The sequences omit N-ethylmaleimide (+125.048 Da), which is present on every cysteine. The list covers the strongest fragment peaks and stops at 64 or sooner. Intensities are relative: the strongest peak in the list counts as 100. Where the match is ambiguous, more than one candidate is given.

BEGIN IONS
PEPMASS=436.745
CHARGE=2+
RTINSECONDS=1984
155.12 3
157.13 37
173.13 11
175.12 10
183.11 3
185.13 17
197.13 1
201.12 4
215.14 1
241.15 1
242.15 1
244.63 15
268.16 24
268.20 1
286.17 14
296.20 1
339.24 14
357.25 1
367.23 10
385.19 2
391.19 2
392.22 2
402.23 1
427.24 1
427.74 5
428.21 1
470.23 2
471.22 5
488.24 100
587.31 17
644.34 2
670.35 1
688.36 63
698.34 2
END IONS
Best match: ALTVPTDR (99%)
Modifications: none | Molecular formula: C37H65N11O13 | Calculated monoisotopic mass: 871.4763 Da | Share of listed intensity explained: 91% | Measured neutral mass: 871.475 Da | Cleavage: one end was not made by the enzyme | Order taken from the database: A1-L2, T6-D7
Assignments: y1 175.12, y3 391.19, y4 488.24, y4^2 244.63, y5 587.31, y6 688.36, b2 185.13, b3 286.17, y4-H2O 470.23, y4-NH3 471.22, y6-H2O 670.35, y7-H2O^2 392.22, b3-H2O 268.16, b4-H2O 367.23, a2 157.13, parent-H2O^2 427.74, internal TV-CO 173.13, internal TV-H2O 183.11, internal VP 197.13, internal TV 201.12, internal LT 215.14

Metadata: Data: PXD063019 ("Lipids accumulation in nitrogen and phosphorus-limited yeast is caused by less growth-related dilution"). Species in the dataset: Yarrowia lipolytica and Rhodotorula toruloides. Experimental condition: strain: IFO0880; material: cells; method: label-free data-dependent acquisition, Orbitrap Fusion Lumos. The digesting enzyme was trypsin. Ion dissociation was performed by HCD.